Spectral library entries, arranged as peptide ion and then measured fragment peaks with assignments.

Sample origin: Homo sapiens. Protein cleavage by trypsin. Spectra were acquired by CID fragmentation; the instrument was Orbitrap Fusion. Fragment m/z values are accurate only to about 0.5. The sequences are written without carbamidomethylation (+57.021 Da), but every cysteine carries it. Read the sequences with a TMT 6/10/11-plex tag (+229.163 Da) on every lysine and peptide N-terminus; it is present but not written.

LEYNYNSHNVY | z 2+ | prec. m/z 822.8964
472.4(2)
532.3(1) y4
602.9(2)
612.0(4)
616.9(5)
619.3(1)
625.9(9) b8++
634.5(1)
635.4(1)
660.6(2)
669.1(4)
674.1(5)
674.8(2)
683.1(71) b9++
684.4(1)
709.8(2)
710.6(2)
718.5(15)
719.4(1)
723.7(6)
724.4(1)
732.5(100) b10++ or b4-NH3
733.4(7)
749.4(2)
779.8(1)
790.7(2)
799.0(1)
800.2(2)
801.1(3)
805.6(5)
806.4(1)
814.2(9) p-H2O++
814.9(3)
912.5(3) b5
1026.6(5) b6
1027.6(2) b6 13C
1095.6(1)
1113.6(6) b7
1114.6(3) b7 13C
1173.6(1)
1250.7(3) b8
Reliability: very strong, 99%